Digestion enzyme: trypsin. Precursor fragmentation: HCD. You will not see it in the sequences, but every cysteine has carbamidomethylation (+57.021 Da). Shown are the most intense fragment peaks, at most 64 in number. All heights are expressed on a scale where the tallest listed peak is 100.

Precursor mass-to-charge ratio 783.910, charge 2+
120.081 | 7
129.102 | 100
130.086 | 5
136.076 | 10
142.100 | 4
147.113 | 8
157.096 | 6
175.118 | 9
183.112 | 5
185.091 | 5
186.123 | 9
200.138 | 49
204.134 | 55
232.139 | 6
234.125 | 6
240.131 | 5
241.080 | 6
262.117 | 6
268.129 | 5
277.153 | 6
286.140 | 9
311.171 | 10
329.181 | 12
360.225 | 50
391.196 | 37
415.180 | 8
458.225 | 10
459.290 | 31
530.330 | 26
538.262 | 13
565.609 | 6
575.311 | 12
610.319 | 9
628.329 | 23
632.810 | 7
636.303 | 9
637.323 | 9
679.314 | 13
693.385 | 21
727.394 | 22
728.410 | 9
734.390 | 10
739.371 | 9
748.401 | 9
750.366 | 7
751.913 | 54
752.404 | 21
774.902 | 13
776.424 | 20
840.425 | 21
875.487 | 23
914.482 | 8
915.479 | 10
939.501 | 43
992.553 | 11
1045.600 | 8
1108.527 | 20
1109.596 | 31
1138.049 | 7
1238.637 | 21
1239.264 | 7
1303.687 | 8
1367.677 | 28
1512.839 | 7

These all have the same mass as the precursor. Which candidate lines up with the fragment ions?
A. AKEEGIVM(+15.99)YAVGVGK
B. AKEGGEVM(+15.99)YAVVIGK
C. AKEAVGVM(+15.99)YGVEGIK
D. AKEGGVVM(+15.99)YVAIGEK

The answer is A. Count the b and y ions that match: 19 for A, 7 for B, 6 for C and 6 for D.

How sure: high
Annotation:
129.102 y(1)-H2O+
130.086 y(1)-NH3+
136.076 imm. Y
147.113 y(1)+
157.096 int. VG
183.112 b(2)-NH3+
186.123 y(2)-H2O+
200.138 b(2)+
204.134 y(2)+
311.171 b(3)-H2O+
329.181 b(3)+
360.225 y(4)+
391.196 int. YAVG
458.225 b(4)+
459.290 y(5)+
530.330 y(6)+
610.319 b(6)-H2O+
628.329 b(6)+
632.810 b(12)++
693.385 y(7)+
727.394 b(7)+
748.401 y(14)++
751.913 precursor-CH4SO++
774.902 precursor-H2O++
776.424 y(8)-CH4SO+
840.425 y(8)+
939.501 y(9)+
1045.600 y(11)-CH4SO+
1108.527 b(10)+
1109.596 y(11)+
1238.637 y(12)+
1303.687 y(13)-CH4SO+
1367.677 y(13)+